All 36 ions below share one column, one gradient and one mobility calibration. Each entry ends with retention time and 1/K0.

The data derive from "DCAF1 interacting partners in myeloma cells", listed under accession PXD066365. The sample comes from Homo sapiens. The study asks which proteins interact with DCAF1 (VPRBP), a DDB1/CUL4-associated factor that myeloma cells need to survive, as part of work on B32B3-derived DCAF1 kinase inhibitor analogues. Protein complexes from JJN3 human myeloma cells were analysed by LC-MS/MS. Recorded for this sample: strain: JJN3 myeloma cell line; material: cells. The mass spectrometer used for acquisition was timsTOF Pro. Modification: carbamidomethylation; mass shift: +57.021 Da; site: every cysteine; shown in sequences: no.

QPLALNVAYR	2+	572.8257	66.6	0.901
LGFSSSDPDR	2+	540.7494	44.5	0.824
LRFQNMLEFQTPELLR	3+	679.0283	100.1	0.850
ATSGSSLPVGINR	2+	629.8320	52.5	0.890
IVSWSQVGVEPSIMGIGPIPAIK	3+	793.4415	108.9	1.032
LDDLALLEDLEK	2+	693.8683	102.9	0.973
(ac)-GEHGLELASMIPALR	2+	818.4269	103.2	1.036
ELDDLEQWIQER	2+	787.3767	97.9	1.005
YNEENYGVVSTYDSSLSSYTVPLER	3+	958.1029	97.3	1.014
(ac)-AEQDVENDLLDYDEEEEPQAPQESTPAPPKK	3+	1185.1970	93.2	1.070
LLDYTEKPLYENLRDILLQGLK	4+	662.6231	109.2	0.949
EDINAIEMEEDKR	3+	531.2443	53.4	0.824
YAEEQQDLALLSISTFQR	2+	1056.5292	99.6	1.192
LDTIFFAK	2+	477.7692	79.4	0.807
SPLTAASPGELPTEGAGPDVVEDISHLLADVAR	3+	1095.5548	116.0	1.132
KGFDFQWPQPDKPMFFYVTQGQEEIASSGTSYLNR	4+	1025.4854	107.3	1.045
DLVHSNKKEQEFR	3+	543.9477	32.7	0.825
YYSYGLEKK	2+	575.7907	39.5	0.911
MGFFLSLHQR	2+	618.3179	77.1	0.934
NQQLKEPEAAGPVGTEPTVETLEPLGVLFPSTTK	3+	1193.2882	104.1	1.120
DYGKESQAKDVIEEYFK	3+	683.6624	82.3	0.948
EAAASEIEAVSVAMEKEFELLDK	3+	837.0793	113.9	0.963
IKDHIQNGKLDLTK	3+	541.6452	38.0	0.780
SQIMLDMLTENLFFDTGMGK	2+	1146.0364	115.8	1.245
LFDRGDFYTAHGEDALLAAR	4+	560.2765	82.9	0.827
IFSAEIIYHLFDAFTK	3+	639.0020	115.8	0.889
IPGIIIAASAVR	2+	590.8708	84.2	0.903
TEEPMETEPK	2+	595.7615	36.4	0.855
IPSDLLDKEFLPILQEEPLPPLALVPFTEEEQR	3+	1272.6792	118.0	1.159
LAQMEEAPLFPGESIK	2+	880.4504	88.1	1.067
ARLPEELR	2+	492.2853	39.9	0.830
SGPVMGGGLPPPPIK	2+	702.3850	74.1	0.956
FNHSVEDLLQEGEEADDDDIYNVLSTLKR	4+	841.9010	109.4	0.977
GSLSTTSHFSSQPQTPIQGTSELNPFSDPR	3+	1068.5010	86.2	1.041
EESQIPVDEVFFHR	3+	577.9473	85.7	0.834
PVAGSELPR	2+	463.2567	39.3	0.782